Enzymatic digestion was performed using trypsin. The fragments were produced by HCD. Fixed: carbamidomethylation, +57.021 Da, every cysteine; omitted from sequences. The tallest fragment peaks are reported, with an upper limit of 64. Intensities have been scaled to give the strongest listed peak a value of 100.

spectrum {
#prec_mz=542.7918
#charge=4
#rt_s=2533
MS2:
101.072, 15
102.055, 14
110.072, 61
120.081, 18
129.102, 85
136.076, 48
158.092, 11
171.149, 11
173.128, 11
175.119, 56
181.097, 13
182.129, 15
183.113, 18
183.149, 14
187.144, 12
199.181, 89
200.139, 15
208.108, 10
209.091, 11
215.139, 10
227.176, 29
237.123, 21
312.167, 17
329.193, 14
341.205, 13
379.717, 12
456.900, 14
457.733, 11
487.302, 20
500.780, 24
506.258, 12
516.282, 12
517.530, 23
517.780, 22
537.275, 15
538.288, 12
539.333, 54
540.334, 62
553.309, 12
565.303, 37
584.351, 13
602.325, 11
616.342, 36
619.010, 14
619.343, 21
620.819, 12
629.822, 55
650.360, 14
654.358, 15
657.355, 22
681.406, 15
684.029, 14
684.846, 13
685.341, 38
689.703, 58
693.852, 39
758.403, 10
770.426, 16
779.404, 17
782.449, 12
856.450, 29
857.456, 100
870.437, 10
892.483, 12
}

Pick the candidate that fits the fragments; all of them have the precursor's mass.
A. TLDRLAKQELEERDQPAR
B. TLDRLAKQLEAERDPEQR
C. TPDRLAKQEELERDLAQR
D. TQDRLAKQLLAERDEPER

Answer: C
b and y ion matches: 3 for A, 3 for B, 13 for C and 3 for D.

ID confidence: 99%
Peaks accounted for:
- 101.07: Q immonium
- 102.06: E immonium
- 158.09: y1-NH3
- 175.12: y1
- 181.10: b2-H2O
- 379.72: y6++
- 487.30: y4
- 500.78: y8++
- 517.53: y17++++
- 517.78: y17++++ 13C
- 538.29: precursor-H2O++++
- 553.31: PDRLA internal
- 565.30: y9++
- 602.33: y5
- 619.01: y15+++
- 619.34: y15+++ 13C
- 620.82: y10-H2O++
- 629.82: y10++
- 654.36: b6
- 657.36: y16+++
- 681.41: PDRLAK internal
- 684.85: y11-H2O++
- 685.34: y11-NH3++
- 689.70: y17+++
- 693.85: y11++
- 782.45: b7
- 870.44: y7-NH3